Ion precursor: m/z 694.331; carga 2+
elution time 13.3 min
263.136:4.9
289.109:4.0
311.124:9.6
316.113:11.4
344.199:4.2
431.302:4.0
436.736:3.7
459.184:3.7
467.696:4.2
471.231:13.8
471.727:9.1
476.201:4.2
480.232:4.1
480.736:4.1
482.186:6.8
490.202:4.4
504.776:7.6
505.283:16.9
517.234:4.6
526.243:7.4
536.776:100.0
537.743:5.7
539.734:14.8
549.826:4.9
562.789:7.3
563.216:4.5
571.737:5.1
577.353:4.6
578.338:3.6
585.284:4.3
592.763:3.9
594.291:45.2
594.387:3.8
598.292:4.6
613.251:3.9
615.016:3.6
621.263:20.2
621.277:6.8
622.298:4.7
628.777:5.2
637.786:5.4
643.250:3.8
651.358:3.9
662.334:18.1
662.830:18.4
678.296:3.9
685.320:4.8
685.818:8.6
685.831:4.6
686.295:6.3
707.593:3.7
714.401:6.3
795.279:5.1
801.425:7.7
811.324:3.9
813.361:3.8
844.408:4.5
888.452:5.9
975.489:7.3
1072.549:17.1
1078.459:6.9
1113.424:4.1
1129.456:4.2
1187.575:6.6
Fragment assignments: y6+ 714.401, y7+ 801.425, y8+ 888.452, y9+ 975.489, y10+ 1072.549, y10++ 536.776, y11+ 1187.575, y11++ 594.291, b3+ 316.113, b8+ 811.324, b12++ 628.777, y10-CH4SO++ 504.776, y11-H2O++ 585.284, b5-H2O+ 482.186, parent-CH4SO++ 662.334, parent-H2O++ 685.320, parent-NH3++ 685.818, internal-PSSSHM(+15.99) 643.250, parent-CH4SO++ isotope 662.830
Match: AEDPSSSHM(+15.99)GIKI [0.99]
Chemical formula: C57H94N16O22S | Protein: Seminal vesicle secretory protein 5 (Svs5, P30933) | Position in protein: 30-42 | Species: Mus musculus | Observed mass: 1386.647 Da

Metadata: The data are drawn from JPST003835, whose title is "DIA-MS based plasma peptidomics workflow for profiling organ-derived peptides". Material from Mus musculus was analysed. Recorded for this sample: material: muscle; extract: endogenous peptide extract. Prep note: protease digestion skipped. The measurements were made on timsTOF HT.